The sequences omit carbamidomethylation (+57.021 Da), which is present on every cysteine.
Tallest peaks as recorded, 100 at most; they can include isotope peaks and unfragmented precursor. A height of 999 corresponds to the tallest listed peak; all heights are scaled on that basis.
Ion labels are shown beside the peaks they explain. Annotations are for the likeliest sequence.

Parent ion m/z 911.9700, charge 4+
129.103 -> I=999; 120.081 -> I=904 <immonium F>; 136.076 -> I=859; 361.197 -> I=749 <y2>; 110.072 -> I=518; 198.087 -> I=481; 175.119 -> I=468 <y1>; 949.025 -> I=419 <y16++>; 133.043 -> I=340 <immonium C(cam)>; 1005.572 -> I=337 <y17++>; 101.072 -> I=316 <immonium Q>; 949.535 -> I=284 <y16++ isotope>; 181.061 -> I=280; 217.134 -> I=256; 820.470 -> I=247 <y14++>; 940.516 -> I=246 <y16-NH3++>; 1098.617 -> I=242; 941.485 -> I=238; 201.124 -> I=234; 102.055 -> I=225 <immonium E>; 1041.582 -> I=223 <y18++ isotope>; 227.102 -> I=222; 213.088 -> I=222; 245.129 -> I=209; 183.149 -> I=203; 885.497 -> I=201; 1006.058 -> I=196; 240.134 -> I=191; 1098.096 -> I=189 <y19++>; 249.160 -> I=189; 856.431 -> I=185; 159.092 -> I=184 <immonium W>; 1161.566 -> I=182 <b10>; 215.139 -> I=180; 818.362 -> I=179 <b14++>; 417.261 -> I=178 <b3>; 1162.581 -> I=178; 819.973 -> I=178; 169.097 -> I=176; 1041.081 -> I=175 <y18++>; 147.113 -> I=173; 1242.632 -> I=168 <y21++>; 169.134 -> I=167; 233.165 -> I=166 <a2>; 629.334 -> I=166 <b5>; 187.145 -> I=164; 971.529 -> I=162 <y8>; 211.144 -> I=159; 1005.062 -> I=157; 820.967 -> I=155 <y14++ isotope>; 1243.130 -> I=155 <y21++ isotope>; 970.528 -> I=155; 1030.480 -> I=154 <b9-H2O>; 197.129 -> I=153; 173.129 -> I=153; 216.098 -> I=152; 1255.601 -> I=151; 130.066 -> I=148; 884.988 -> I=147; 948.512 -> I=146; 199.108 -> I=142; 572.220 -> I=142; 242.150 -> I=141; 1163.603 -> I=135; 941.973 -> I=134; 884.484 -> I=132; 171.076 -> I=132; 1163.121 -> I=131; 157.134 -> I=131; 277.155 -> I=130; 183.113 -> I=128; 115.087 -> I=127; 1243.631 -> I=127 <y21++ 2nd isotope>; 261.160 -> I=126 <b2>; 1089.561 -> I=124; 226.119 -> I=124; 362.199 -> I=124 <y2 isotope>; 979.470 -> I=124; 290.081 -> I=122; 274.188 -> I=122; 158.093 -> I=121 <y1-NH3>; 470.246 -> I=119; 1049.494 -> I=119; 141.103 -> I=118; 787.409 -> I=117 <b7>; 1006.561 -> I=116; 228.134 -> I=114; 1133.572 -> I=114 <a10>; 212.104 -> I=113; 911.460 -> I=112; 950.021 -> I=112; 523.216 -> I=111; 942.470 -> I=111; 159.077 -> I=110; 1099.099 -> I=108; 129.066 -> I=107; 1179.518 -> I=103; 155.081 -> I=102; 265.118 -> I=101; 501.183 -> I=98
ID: FLRPDGTCTLCENALQEGTLQRLPLALTN[+0.9840]WR
Estimated probability: 0.60
Runners-up: FLRPDGTCTLCENALQEGTLQRLPLALTNWR at M+1 (0.20); FLRPDGTCTLCENALQ[+0.9840]EGTLQRLPLALTNWR (0.10)
Measured neutral mass: 3643.851 Da

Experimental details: The sample originates from Homo sapiens. Conditions of this sample: material: peripheral blood mononuclear cells; treatment: inflammatory stimulation; extract: nuclear proteins; method: Q Exactive LC-MS/MS. The proteins had been digested by trypsin. Fragmentation type: HCD.